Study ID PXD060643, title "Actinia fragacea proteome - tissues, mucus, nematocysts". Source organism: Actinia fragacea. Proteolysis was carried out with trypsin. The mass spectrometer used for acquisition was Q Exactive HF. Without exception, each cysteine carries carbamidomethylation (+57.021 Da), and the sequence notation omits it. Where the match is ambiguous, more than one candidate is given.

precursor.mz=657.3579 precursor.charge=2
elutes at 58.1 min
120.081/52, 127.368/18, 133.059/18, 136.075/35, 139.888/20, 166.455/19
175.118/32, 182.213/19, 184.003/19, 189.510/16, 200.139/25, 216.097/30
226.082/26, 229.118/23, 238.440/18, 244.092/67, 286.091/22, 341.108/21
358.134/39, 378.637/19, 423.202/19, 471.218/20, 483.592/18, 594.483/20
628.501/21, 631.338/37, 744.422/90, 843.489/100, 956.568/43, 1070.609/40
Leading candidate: NENLVLDELVR
P(correct): 99%
Not ruled out: none close
PTMs: none | Elemental formula: C56H96N16O20 | Calculated monoisotopic mass: 1312.6987 Da | Error: +2.0 ppm | Backbone bonds with an ion: 6 of 10 | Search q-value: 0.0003 | Measured neutral mass: 1312.701 Da | Order not shown by the fragments: N1-E2, D7-V10
Interpreted peaks: {"y(1)": 175.118, "y(5)": 631.338, "y(6)": 744.422, "y(7)": 843.489, "y(8)": 956.568, "y(9)": 1070.609, "b(2)": 244.092, "b(3)": 358.134, "b(4)": 471.218, "b(2)-H2O": 226.082, "b(3)-NH3": 341.108, "a(2)": 216.097, "internal LD": 229.118}